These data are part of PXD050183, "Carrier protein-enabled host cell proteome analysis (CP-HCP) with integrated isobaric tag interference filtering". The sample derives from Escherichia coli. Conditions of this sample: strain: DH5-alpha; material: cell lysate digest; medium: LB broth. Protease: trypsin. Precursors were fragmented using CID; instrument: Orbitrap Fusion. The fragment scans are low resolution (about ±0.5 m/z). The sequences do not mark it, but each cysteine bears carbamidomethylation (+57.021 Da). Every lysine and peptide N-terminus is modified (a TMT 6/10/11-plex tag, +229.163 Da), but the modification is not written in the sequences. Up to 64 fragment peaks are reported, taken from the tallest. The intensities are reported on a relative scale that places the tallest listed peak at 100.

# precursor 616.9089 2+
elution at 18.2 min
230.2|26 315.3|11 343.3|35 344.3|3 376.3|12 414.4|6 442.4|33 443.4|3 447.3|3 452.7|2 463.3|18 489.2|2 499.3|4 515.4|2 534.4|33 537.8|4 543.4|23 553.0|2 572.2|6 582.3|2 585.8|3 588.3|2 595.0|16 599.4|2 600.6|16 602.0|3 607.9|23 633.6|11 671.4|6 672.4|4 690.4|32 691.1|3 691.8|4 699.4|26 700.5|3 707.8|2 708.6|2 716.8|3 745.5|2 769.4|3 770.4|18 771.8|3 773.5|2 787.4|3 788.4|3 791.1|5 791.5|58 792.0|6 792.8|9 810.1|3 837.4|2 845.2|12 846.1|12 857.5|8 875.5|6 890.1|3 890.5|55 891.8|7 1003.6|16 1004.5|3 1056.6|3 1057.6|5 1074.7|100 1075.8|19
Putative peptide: LVTGVASK - confident
Calculated monoisotopic mass: 1231.7906 Da | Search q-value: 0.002 | Protein match: Enoyl-[acyl-carrier-protein] reductase [NADH] FabI (fabI, P0AEK5) | Location: 10-17 | Species: Escherichia coli | Observed mass: 1231.803 Da
Ions assigned:
y1	376.3
y2	463.3
y3	534.4
y4	633.6
y5	690.4
y6	791.5
y7	890.5
b1	343.3
b2	442.4
b3	543.4
b5	699.4
b6	770.4
b7	857.5
y6-H2O	773.5
a1	315.3
a2	414.4
a3	515.4
p-H2O^2+	607.9
b2 isotope	443.4
b5 isotope	700.5